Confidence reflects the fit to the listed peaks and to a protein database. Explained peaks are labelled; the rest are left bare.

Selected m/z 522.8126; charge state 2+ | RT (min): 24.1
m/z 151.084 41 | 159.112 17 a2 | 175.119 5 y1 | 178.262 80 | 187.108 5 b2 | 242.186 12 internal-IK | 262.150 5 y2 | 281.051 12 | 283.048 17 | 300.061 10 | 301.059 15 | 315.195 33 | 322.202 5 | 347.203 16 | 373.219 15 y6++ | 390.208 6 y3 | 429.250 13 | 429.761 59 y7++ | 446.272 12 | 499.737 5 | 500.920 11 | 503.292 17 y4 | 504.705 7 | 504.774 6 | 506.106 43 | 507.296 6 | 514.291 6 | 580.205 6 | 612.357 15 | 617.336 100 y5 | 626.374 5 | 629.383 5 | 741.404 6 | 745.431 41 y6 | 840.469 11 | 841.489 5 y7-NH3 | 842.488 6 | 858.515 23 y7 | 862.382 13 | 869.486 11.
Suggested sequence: SVIKNLQSR
P(correct): 99%
Modified residues: none | Formula: C44H81N15O14 | Theoretical neutral mass: 1043.6087 Da | Error: +1.8 ppm | Share of listed intensity explained: 43% | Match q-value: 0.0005 | From protein: Telomere-associated protein RIF1 (RIF1, Q5UIP0) | Species: Homo sapiens | Measured neutral mass: 1043.611 Da

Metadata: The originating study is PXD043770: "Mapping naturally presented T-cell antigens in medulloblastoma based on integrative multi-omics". Organism(s): Homo sapiens. Sample conditions: material: brain tumor tissue; clinical group: medulloblastoma; extract: HLA class I immunoprecipitation (W6/32). Which protease was used? None; the peptides were measured undigested. MS instrument: Orbitrap Fusion Lumos | fragmentation: CID.